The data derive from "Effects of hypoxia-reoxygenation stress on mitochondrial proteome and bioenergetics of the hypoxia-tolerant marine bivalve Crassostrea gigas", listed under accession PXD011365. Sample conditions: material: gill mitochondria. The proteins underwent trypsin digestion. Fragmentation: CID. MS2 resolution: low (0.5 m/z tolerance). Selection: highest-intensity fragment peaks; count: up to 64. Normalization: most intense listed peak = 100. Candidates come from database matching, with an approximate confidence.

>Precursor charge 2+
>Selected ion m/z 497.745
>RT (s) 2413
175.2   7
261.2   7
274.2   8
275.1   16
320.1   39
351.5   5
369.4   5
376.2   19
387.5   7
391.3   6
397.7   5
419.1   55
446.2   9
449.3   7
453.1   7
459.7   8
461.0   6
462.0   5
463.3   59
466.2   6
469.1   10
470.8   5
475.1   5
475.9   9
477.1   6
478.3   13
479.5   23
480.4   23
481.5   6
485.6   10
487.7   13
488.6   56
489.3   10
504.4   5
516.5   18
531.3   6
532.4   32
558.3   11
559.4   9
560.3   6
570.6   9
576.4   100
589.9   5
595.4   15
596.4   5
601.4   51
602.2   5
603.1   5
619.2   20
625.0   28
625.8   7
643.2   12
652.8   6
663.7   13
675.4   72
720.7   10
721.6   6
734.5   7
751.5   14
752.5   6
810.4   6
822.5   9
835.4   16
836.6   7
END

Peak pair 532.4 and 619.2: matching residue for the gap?
Delta = 86.8; match: serine (S) (residue mass 87.0).

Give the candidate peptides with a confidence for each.
DGFVLSDNK
P(correct): 0.99

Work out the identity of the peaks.
261.2 y2+ | 320.1 b3+ | 376.2 y3+ | 419.1 b4+ | 463.3 y4+ | 488.6 prec-H2O++ | 504.4 a5+ | 532.4 b5+ | 576.4 y5+ | 601.4 b6-H2O+ | 602.2 b6-H2O+ 13C | 619.2 b6+ | 675.4 y6+ | 734.5 b7+ | 822.5 y7+